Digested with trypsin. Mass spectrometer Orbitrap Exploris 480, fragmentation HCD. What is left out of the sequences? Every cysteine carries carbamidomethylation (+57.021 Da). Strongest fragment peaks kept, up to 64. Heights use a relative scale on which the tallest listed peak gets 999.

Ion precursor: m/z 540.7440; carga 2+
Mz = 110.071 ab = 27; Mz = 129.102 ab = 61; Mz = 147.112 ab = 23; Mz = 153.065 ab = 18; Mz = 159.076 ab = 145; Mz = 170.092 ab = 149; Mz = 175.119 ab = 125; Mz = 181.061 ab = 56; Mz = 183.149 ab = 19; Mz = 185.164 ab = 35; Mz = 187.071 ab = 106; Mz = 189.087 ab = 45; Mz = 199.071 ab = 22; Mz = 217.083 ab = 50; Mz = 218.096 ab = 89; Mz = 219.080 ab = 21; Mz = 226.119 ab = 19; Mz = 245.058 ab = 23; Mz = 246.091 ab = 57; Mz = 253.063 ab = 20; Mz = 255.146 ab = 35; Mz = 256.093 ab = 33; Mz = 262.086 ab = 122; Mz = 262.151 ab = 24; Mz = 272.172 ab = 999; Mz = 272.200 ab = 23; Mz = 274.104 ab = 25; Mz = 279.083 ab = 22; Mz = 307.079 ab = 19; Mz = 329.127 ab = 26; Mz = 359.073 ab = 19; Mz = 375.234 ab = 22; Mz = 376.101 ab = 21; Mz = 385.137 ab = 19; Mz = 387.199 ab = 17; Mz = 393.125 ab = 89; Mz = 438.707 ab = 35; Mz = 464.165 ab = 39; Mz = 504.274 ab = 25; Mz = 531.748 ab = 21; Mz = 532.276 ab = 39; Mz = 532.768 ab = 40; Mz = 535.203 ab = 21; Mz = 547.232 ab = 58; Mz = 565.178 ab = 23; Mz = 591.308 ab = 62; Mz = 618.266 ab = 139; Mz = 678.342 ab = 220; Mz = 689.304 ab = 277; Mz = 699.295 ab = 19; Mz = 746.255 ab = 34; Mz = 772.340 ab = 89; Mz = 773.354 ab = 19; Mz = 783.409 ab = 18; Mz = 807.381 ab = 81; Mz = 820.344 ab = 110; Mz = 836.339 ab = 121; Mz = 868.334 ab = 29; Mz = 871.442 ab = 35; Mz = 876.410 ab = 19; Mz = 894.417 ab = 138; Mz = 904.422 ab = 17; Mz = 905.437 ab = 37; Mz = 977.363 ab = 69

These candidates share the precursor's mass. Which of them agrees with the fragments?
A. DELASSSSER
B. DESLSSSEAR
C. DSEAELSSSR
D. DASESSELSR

Answer D: DASESSELSR. Matches among the b and y ions: 1 for A, 1 for B, 3 for C and 10 for D.

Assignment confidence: very strong, 99%
Fragment ions: y1 +R (175.12) | y2 +S (262.15) | y3 +L (375.23) | y4 +E (504.27) | y5 +S (591.31) | y6 +S (678.34) | y7 +E (807.38) | y8 +S (894.42) | b2 +DA (187.07) | b3 +S (274.10) | y8-H2O (876.41) | y8-H2O++ (438.71) | b3-H2O (256.09) | b4-H2O (385.14) | a2 (159.08)
Probably co-isolated: NM(+15.99)MAACDPR (2+, m/z 541.22): b2 (262.09) | y2 (272.17) | y3 (387.20) | b3 (393.13) | b4 (464.17) | b5 (535.20) | y4 (547.23) | y5 (618.27) | y6 (689.30) | y7 (820.34)